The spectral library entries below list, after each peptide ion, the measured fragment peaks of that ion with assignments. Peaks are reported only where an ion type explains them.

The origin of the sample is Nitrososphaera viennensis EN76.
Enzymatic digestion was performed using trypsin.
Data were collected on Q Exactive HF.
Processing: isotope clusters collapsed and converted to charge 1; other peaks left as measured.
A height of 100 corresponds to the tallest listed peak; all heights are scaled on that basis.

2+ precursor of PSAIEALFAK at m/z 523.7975
(949.537 100) y9
(862.504 50) y8
(791.467 26) y7
(682.377 7) b7
(678.383 49) y6
(660.372 6) y6-H2O
(569.293 17) b6
(549.339 25) y5
(478.303 13) y4
(461.242 4) int(EALF)
(385.208 9) int(AIEA)
(369.213 6) b4
(365.218 41) y3
(341.219 14) a4
(332.197 5) int(ALF)
(314.171 16) int(AIE)
(256.129 35) b3
(238.119 27) b3-H2O
(218.150 21) y2
(200.140 5) y2-H2O
(185.128 6) int(AI)
(185.092 45) b2
(167.082 19) b2-H2O
(157.134 5) int(AI-CO)
(157.097 50) a2
(147.113 26) y1
(130.087 12) y1-NH3
(129.103 20) y1-H2O
(120.081 22) imm F
(86.097 38) imm L/I
(84.081 12) imm K-NH3
Match probability: 99%

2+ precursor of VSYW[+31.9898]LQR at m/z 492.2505
(884.425 57) y6
(866.409 6) y6-H2O
(797.393 42) y5
(634.330 20) y4
(617.304 12) y4-NH3
(469.173 2) int(SYW[+31.9898])
(416.261 18) y3
(399.234 2) y3-NH3
(399.200 1) y5²⁺
(382.139 3) int(YW[+31.9898])
(332.160 2) b3-H2O
(303.177 7) y2
(286.151 5) y2-NH3
(251.103 2) int(SY)
(223.107 9) int(SY-CO)
(187.107 13) b2
(175.119 13) y1
(169.097 1) b2-H2O
(159.113 25) a2
(158.092 2) y1-NH3
(136.076 29) imm Y
(112.087 1) imm R-NH3
(86.097 16) imm L/I
(84.045 1) imm Q-NH3
(72.081 100) imm V
Match probability: 90%